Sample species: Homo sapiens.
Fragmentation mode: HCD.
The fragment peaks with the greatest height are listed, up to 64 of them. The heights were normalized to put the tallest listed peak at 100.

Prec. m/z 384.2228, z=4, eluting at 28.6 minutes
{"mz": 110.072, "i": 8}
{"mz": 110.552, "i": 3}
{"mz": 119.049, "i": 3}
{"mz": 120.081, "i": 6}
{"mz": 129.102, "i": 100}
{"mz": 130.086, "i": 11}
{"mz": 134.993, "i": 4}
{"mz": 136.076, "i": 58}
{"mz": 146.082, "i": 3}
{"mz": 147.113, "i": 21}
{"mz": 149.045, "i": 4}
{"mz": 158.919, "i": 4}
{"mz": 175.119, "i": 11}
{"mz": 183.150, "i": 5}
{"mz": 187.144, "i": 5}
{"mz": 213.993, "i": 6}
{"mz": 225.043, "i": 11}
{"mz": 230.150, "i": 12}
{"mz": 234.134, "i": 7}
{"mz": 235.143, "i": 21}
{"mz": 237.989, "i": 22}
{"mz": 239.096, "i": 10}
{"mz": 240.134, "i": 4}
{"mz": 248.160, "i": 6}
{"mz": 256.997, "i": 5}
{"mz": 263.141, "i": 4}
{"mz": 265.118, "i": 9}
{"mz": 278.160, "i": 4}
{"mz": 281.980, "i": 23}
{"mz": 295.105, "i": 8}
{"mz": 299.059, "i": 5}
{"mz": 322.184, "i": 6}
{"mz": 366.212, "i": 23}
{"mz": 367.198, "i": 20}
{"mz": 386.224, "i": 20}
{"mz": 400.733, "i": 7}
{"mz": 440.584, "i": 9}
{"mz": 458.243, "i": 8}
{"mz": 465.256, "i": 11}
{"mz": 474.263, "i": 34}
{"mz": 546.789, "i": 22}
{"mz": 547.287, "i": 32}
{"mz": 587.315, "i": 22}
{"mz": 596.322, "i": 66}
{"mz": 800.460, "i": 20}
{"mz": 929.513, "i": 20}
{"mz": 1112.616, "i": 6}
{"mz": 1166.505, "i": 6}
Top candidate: TIKVYEGERPLTK (confidence 99%)
Monoisotopic mass: 1532.8562 Da; Mass error: +3.8 ppm; From protein: Endoplasmic reticulum chaperone BiP (HSPA5, P11021); Taxon: Homo sapiens; Precursor neutral mass: 1532.862 Da
Annotated peaks: y1-H2O 129.10; y1-NH3 130.09; Imm-Y 136.08; y1 147.11; a2 187.14; y2-H2O 230.15; y2 248.16; y7^2 400.73; y11^3 440.58; y8^2 465.26; y9^2 546.79; b10^2 587.32; y10^2 596.32; y7 800.46; y8 929.51